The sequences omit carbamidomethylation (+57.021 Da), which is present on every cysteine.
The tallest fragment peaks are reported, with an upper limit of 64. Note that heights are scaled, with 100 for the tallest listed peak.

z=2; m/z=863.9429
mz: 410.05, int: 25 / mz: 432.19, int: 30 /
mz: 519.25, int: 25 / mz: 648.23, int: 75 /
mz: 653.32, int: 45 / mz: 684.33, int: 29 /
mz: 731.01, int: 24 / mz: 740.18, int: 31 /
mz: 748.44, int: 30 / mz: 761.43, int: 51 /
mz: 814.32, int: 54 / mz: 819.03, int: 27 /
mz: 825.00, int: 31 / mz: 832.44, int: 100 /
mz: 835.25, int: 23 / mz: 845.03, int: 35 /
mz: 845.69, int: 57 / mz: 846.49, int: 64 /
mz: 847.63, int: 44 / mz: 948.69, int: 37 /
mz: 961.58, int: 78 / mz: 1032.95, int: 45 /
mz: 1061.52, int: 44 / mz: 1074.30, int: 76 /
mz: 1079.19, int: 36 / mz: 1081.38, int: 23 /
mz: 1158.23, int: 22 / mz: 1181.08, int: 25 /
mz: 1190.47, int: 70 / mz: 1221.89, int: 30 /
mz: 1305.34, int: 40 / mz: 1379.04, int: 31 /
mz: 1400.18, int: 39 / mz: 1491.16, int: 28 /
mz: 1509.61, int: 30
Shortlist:
* FTVASFLEALEDSVAK - 99%
Backbone bonds with an ion: 9 of 15
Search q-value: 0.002
Peak labels: y5 at 519.25, y6 at 648.23, b6 at 653.32, y14-H2O++ at 731.01, y14++ at 740.18, b7-H2O at 748.44, y7 at 761.43, y8 at 832.44, y9 at 961.58, b10-H2O at 1061.52, y10 at 1074.30, y11 at 1221.89, b14 at 1509.61

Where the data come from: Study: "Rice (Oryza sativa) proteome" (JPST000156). The sample originates from Oryza sativa. Experimental condition: material: undifferentiated cultured cells; extract: tryptic digest; fraction: IEF fraction 1. Peptides were generated by digestion with trypsin. MS/MS acquired on LTQ Orbitrap. Low-resolution MS/MS; allow 0.5 m/z on fragment masses.